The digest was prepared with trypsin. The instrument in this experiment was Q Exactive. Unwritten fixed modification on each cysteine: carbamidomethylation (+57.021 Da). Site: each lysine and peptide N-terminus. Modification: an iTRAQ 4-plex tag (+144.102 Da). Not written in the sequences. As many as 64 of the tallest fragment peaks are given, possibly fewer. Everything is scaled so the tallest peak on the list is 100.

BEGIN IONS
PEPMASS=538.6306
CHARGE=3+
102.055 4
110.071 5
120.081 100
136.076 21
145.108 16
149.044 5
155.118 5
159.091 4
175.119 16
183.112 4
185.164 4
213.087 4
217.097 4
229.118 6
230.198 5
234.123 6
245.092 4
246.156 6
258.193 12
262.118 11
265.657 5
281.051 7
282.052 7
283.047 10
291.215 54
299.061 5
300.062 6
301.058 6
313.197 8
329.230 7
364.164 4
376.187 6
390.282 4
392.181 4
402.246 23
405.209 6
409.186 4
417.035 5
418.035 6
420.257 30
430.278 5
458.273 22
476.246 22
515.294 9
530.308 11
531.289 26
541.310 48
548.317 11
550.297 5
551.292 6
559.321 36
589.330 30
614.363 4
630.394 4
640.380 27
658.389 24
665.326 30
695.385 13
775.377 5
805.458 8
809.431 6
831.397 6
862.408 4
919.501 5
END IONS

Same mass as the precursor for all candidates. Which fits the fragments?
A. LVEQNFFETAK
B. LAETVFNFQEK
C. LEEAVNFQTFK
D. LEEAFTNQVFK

Answer: B (LAETVFNFQEK). How many b and y ions match? 3 for A, 12 for B, 2 for C and 2 for D.

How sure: 0.99
Fragment ions: {"y1": 291.215, "y2": 420.257, "y3": 548.317, "y4": 695.385, "y5": 809.431, "b1": 258.193, "b2": 329.230, "b3": 458.273, "b4": 559.321, "b5": 658.389, "b6": 805.458, "b7": 919.501, "y2-H2O": 402.246, "y3-H2O": 530.308, "y3-NH3": 531.289, "y3-H2O²⁺": 265.657, "b4-H2O": 541.310, "b5-H2O": 640.380, "a1": 230.198, "a3": 430.278, "a5": 630.394, "int. FN-CO": 234.123, "int. FN": 262.118, "int. FNF": 409.186, "Imm-E": 102.055, "Imm-F": 120.081, "whole tag": 145.108}